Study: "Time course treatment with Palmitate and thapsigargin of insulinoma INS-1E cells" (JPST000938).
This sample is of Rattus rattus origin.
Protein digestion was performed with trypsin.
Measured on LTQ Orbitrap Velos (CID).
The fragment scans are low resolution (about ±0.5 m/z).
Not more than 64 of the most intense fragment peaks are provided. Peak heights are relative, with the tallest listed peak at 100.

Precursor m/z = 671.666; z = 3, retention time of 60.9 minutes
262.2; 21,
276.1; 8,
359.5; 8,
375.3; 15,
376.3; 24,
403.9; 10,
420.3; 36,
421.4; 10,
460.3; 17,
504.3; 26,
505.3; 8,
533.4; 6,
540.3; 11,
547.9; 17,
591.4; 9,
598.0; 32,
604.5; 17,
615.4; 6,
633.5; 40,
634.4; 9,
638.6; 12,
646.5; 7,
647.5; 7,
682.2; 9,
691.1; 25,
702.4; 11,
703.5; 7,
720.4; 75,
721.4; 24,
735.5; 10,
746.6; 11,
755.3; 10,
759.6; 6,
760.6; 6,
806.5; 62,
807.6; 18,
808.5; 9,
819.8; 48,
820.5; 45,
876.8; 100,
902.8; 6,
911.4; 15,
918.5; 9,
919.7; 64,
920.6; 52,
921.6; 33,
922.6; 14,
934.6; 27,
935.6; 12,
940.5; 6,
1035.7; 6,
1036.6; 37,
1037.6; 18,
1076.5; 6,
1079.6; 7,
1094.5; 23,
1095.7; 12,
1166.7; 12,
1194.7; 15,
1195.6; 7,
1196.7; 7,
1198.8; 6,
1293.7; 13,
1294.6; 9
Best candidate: (itraq8)-ASQSGALC(cam)DVSEELSR
Reliability: 99%
Could also be: n/a
Chemical formula: C74[13C]7H137N24[15N]O32S; Matched intensity: 70%; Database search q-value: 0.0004; Measured neutral mass: 2011.976 Da
Peak annotations: y2+ (262.2), y3+ (375.3), b1+ (376.3), b6++ (403.9), b7++ (460.3), y4+ (504.3), y4+ iso1 (505.3), b8++ (540.3), y9++ (547.9), b3+ (591.4), b9++ (598.0), y10++ (604.5), y5-H2O+ (615.4), y5+ (633.5), y5+ iso1 (634.4), b10-H2O++ (638.6), b11-H2O++ (682.2), b11++ (691.1), y6-H2O+ (702.4), y6+ (720.4), y6+ iso1 (721.4), b5+ (735.5), b12-H2O++ (746.6), b12++ (755.3), b6+ (806.5), b6+ iso1 (807.6), y15++ or b13++ (819.8), b14++ (876.8), b7+ or b15++ (919.7), y8+ (934.6), y8+ iso1 (935.6), y9-H2O+ (1076.5), b8+ (1079.6), y9+ (1094.5), y9+ iso1 (1095.7), b9+ (1194.7), b9+ iso1 (1195.6), b10+ (1293.7), b10+ iso1 (1294.6)